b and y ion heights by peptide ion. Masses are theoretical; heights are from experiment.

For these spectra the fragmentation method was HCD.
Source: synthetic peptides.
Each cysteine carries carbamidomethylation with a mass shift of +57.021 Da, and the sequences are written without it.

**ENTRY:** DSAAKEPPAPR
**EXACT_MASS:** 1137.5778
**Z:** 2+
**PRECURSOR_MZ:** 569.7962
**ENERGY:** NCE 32
idx | Product m/z | Height | ion
1 | 936.526 | 20 | y9
2 | 867.421 | 20 | b9
3 | 865.489 | 90 | y8
4 | 794.452 | 170 | y7
5 | 666.357 | 280 | y6
6 | 602.278 | 210 | b6
7 | 537.314 | 1000 | y5
8 | 512.283 | 120 | y10^2
9 | 473.235 | 30 | b5
10 | 468.767 | 60 | y9^2
11 | 440.262 | 50 | y4
12 | 433.248 | 50 | y8^2
13 | 397.730 | 60 | y7^2
14 | 345.140 | 120 | b4
15 | 274.103 | 190 | b3
16 | 272.172 | 30 | y2
17 | 269.161 | 40 | y5^2
18 | 203.066 | 40 | b2
//

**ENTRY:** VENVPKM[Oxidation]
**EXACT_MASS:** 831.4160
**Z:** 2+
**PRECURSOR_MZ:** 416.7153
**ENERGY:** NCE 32
idx | Product m/z | Height | ion
1 | 733.355 | 80 | y6
2 | 604.312 | 100 | y5
3 | 490.269 | 70 | y4
4 | 391.201 | 1000 | y3
5 | 343.161 | 80 | b3
6 | 294.148 | 110 | y2
7 | 229.118 | 190 | b2
8 | 166.053 | 50 | y1
//

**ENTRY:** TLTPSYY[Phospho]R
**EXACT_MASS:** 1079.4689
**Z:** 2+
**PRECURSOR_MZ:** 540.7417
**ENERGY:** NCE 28
idx | Product m/z | Height | ion
1 | 866.344 | 360 | y6
2 | 765.297 | 1000 | y5
3 | 668.244 | 250 | y4
4 | 581.212 | 50 | y3
5 | 433.676 | 240 | y6^2
6 | 418.149 | 30 | y2
7 | 383.152 | 470 | y5^2
8 | 334.626 | 10 | y4^2
9 | 316.187 | 150 | b3
10 | 215.139 | 480 | b2
11 | 175.119 | 20 | y1
//